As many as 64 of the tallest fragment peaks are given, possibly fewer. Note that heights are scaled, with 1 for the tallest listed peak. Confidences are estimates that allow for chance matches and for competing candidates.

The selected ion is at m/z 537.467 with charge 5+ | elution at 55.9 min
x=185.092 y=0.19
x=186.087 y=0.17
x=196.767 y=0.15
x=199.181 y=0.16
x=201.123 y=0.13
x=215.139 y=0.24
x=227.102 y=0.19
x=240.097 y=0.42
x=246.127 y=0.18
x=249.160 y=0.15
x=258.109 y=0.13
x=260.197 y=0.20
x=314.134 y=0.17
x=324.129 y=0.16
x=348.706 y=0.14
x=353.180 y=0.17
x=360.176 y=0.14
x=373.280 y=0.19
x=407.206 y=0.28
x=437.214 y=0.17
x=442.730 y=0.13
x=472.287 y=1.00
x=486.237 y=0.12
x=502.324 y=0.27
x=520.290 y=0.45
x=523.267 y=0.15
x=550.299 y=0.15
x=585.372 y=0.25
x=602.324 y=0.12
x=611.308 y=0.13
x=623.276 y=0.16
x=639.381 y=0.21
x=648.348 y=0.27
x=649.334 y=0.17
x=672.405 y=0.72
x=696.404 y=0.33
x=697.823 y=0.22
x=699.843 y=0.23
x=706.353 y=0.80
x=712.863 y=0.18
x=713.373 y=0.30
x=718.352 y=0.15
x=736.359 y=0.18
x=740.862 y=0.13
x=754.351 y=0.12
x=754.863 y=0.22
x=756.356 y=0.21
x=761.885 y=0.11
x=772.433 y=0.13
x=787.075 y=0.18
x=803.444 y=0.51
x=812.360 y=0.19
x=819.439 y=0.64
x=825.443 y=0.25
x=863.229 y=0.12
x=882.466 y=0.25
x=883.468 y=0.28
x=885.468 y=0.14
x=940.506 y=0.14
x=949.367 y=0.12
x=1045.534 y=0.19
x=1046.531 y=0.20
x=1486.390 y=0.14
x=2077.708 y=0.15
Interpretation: GGQC[+57.0215]LHTC[+57.0215]SLRPTGIYGEGHELIK
Reliability: 90%
Mods: carbamidomethylation on C4 and carbamidomethylation on C8
Elemental formula: C114H183N35O36S2
Monoisotopic mass: 2682.3006 Da
Matched intensity: 20%
Backbone bonds with an ion: 9 of 23
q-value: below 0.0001
Precursor neutral mass: 2682.299 Da
Peak annotations:
  260.197 y2 +IK
  373.280 y3 +L
  502.324 y4 +E
  639.381 y5 +H
  696.404 y6 +G
  348.706 y6++
  825.443 y7 +E
  882.466 y8 +G
  1045.534 y9 +Y
  523.267 y9++
  885.468 y16++
  754.351 b14-H2O++
  883.468 y8 isotope
  1046.531 y9 isotope

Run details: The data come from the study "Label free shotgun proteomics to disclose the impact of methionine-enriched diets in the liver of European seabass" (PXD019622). Organism: Dicentrarchus labrax. Experimental condition: material: liver; time: 85 days of feeding. The protease here was trypsin. The mass spectrometer used for acquisition was Q Exactive.